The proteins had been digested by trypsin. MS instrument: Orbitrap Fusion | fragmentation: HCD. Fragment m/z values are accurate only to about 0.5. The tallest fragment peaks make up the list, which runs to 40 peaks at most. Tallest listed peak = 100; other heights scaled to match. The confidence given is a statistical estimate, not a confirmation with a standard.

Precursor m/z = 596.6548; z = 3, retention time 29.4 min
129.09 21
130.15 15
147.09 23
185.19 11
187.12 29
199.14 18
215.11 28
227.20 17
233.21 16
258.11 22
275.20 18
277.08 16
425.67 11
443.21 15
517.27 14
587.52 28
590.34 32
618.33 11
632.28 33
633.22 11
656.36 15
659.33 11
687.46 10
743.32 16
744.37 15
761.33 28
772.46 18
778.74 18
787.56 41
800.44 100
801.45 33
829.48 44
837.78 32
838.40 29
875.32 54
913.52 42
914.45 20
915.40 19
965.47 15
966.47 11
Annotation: nothing assigned
Interpretation: no peptide assigned
Observed mass: 1786.943 Da